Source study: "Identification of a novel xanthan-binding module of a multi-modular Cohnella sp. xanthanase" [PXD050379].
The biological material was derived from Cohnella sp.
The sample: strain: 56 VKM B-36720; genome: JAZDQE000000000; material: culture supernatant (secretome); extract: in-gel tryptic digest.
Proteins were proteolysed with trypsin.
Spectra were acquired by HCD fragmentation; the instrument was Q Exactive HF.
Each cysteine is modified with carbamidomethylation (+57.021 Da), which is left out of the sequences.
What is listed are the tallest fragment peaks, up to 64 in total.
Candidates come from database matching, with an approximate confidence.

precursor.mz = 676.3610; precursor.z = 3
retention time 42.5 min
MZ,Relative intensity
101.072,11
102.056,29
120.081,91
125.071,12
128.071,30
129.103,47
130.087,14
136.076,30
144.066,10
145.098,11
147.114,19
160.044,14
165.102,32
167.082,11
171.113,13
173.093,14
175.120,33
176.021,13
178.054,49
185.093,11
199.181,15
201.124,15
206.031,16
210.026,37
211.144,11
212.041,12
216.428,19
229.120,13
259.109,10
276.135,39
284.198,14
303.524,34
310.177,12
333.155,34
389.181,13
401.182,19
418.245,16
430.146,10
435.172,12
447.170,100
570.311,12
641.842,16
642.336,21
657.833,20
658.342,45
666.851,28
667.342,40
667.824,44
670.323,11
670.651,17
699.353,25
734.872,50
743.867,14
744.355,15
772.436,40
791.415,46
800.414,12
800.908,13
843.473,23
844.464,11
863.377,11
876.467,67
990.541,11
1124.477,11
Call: FQGIIAN[Deamidated]GGELTKHEVQGK
Match confidence: 0.80
Fragment assignments: imm Q = 101.072 | imm E = 102.056 | imm F = 120.081 | y(1)-H2O = 129.103 | y(1)-NH3 = 130.087 | y(1) = 147.114 | b(2)-NH3 = 259.109 | b(2) = 276.135 | internal GII = 284.198 | b(3) = 333.155 | y(12)++ = 641.842 | y(13)++ = 699.353 | y(14)++ = 734.872 | y(15)++ = 791.415 | y(17)++ = 876.467